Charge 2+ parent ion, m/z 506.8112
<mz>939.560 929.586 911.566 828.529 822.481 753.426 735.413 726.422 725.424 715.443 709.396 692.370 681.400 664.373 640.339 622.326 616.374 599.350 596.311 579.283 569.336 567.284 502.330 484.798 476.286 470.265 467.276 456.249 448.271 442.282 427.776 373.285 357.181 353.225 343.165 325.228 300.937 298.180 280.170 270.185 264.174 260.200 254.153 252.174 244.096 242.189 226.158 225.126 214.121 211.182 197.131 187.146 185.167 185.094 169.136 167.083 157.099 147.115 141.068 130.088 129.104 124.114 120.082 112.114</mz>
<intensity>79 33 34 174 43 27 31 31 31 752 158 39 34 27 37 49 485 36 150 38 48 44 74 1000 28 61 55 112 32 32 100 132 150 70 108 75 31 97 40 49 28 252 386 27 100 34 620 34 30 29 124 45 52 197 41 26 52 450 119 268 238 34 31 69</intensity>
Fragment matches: 147.115 y1 +K, 260.200 y2 +L, 373.285 y3 +L, 502.330 y4 +E, 616.374 y5 +N, 715.443 y6 +V, 828.529 y7 +L, 929.586 y8 +T, 185.094 b2 +T[-18.0106]T, 298.180 b3 +L, 640.339 b6 +VNE, 753.426 b7 +L, 129.104 y1-H2O, 130.088 y1-NH3, 242.189 y2-H2O, 599.350 y5-NH3, 911.566 y8-H2O, 167.083 b2-H2O, 280.170 b3-H2O, 622.326 b6-H2O, 735.413 b7-H2O, 157.099 a2, 270.185 a3, 725.424 a7, 214.121 internal VN, 244.096 internal NE, 343.165 internal VNE, 357.181 internal NEL, 456.249 internal LVNE, 470.265 internal NELL
Peptide: T[-18.0106]TLVNELLK (low, 55%) / TT[-18.0106]LVNELLK (very low, 30%)
The site of the modification is ambiguous.

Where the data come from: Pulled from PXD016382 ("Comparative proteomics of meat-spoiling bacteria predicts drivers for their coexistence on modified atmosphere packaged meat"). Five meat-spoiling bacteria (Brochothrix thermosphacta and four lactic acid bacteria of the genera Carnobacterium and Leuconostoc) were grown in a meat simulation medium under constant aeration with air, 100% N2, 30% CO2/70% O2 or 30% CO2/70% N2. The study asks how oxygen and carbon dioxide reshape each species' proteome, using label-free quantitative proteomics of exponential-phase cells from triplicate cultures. The sample: material: bacterial cells; medium: meat simulation medium; time: exponential growth phase. Digested with trypsin. Peptides were fragmented with HCD and the spectra were recorded on Q Exactive HF-X.